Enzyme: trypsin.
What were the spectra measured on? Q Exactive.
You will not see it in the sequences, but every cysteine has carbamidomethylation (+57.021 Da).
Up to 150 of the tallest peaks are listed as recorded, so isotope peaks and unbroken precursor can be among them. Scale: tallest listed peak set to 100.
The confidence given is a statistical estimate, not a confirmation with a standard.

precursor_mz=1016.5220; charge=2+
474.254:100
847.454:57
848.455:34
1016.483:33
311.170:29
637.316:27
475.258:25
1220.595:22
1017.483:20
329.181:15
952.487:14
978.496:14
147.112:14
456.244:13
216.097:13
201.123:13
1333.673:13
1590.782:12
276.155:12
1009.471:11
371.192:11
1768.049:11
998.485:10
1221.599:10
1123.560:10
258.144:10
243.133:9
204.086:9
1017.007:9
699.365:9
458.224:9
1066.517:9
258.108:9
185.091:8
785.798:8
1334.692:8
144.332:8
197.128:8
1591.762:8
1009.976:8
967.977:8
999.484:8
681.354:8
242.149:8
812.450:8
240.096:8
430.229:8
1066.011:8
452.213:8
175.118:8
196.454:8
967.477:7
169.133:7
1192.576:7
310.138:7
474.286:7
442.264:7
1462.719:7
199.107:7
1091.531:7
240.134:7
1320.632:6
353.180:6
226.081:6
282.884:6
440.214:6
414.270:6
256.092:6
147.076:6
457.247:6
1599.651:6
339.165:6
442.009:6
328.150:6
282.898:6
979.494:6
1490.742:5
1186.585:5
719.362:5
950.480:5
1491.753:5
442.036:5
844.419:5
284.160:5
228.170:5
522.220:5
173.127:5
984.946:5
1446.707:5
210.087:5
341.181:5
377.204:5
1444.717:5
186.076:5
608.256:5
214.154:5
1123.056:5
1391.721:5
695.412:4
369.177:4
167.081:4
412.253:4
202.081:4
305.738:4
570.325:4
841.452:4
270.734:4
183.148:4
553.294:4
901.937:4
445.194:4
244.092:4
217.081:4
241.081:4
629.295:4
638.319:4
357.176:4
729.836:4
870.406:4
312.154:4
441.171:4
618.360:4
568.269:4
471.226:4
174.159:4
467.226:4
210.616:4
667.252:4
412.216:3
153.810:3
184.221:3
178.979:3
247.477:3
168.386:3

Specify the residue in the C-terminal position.
Lysine, symbol K.

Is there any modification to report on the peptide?
Nope.

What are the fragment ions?
147.11 y1
276.16 y2
377.20 y3
474.25 y4
637.32 y5
847.45 y7
978.50 y8
1220.60 y10
1333.67 y11
1590.78 y13
201.12 b2
329.18 b3
442.26 b4
699.37 b6
812.45 b7
258.14 y2-H2O
456.24 y4-H2O
1444.72 y12-NH3
311.17 b3-H2O
312.15 b3-NH3
553.29 b5-H2O
681.35 b6-H2O
173.13 a2
414.27 a4
199.11 internal PT
214.15 internal QI-CO
216.10 internal SQ
240.10 internal EQ-H2O
242.15 internal QI
243.13 internal IE
258.11 internal EQ
310.14 internal PTE-H2O
328.15 internal PTE
353.18 internal QIE-H2O
371.19 internal QIE
458.22 internal SQIE
457.25 y4-H2O M+1
475.26 y4 M+1
638.32 y5 M+1
848.46 y7 M+1
979.49 y8 M+1
1221.60 y10 M+1

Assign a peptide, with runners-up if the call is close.
ISQIEQLNQMPLYPTEK
Chance of being right: 0.98

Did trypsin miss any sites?
Missed cleavages: none.

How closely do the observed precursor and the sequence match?
Theoretical m/z 1016.5246; mass error -2.6 ppm.